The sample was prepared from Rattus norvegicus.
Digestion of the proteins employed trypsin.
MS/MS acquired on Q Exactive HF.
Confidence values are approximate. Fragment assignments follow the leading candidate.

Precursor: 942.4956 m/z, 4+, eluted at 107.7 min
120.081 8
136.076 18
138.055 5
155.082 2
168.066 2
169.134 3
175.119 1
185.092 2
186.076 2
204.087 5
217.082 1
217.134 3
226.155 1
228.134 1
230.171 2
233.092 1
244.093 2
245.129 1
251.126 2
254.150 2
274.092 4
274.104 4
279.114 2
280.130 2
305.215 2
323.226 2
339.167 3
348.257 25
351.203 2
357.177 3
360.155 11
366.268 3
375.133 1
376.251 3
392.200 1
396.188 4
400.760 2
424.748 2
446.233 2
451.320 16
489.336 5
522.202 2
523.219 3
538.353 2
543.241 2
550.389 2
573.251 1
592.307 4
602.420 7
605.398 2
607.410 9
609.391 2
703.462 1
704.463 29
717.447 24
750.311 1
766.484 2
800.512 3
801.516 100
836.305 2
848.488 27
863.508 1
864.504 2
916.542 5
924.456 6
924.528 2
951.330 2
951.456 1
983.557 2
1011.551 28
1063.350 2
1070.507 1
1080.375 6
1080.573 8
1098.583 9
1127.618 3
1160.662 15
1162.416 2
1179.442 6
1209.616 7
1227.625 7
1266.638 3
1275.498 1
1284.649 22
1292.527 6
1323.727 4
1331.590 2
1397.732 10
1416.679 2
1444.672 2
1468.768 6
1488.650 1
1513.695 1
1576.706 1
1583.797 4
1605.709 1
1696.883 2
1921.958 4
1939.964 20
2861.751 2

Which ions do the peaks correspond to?
451.320: y1; 550.389: y2; 607.410: y3; 704.463: y4; 801.516: y5; 916.542: y6; 1160.662: y8; 1323.727: y9; 376.251: b1; 489.336: b2; 602.420: b3; 717.447: b4; 848.488: b5; 1011.551: b6; 1098.583: b7; 1227.625: b8; 1284.649: b9; 1397.732: b10; 1468.768: b11; 1583.797: b12; 1696.883: b13; 1939.964: b15; 1080.573: b7-H2O; 1209.616: b8-H2O; 1266.638: b9-H2O; 1921.958: b15-H2O; 348.257: a1; 983.557: a6; 155.082: internal PG; 217.082: internal SE; 217.134: internal PF-CO; 228.134: internal LN; 244.093: internal NE; 245.129: internal PF; 254.150: internal PGV; 274.104: internal SEG; 279.114: internal MF; 339.167: internal LNE-H2O; 351.203: internal PPGV; 357.177: internal LNE; 360.155: internal PFD; 375.133: internal NEM; 392.200: internal MFI; 522.202: internal NEMF; 523.219: internal IDMY; 120.081: imm F; 136.076: imm Y; 305.215: whole tag

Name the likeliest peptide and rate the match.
{"(tmtpro)-ALIDMYSEGLADLNEMFILYPFDPPGVK(tmtpro)": 0.99}